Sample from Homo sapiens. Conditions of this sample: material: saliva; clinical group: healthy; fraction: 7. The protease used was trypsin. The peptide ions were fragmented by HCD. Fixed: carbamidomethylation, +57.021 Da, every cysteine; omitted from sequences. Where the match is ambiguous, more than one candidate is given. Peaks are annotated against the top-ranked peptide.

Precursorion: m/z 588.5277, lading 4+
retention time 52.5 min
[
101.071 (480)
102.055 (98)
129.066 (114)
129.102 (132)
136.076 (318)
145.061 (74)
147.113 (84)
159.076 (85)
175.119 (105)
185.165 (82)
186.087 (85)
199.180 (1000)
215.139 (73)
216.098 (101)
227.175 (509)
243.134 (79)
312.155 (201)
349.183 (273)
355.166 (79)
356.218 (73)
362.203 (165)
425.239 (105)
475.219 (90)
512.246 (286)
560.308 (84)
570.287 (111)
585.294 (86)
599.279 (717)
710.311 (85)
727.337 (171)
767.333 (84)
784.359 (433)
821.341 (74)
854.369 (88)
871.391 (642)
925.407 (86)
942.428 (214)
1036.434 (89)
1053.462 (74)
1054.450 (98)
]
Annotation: {"y1": 175.119, "y3": 349.183, "y4": 512.246, "y5": 599.279, "y6": 727.337, "y7": 784.359, "y8": 871.391, "y9": 942.428, "b2": 227.175, "b3": 356.218, "y6-17": 710.311, "y6-18^2+": 355.166, "y7-17": 767.333, "y8-17": 854.369, "y9-17": 925.407, "y10-17": 1053.462, "a2": 199.180, "SG internal": 145.061, "AS internal": 159.076, "GQ internal": 186.087, "LE-28 internal": 215.139, "SQ internal": 216.098, "LE internal": 243.134, "imm(Q)": 101.071, "imm(E)": 102.055, "imm(Y)": 136.076}
Call: LLEGEDAHLSSQQASGQSYSSR isolated at M+1 (0.90)
Elemental formula: C96H152N30O39
Bonds covered: 10 of 21
Neutral mass: 2350.082 Da (M+1 peak)